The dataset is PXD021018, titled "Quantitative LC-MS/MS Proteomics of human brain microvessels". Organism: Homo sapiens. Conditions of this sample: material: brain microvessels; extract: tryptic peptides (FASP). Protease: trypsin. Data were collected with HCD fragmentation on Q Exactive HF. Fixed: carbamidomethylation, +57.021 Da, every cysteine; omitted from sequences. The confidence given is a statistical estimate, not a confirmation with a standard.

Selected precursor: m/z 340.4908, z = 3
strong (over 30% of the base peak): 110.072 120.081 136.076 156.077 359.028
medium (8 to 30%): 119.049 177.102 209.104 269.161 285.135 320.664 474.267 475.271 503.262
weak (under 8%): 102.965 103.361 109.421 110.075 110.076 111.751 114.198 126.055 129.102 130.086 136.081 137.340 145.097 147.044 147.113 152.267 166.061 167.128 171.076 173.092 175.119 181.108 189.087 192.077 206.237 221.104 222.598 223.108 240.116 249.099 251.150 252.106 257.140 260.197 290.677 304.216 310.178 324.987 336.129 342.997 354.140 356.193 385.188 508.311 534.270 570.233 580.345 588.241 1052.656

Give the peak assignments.
156.077 y1 +H, 269.161 y2 +I, 356.193 y3 +S, 503.262 y4 +F, 320.664 y5^2 +H, 385.188 y6^2 +E, 251.150 y2-H2O, 223.108 a2, 257.140 internal HF-CO, 285.135 internal HF, 336.129 internal SEH-H2O, 354.140 internal SEH, 110.072 Imm-H, 120.081 Imm-F, 136.076 Imm-Y

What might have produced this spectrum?
YSEHFSIH, probability 99%

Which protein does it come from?
Myelin-associated oligodendrocyte basic protein (MOBP, Q13875), residues 18 to 25.

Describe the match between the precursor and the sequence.
-0.3 ppm, based on a calculated m/z of 340.4909.

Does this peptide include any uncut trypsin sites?
No missed sites.

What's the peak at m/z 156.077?
The signal at m/z 156.077 corresponds to y1, namely the last residue (H), charge 1+.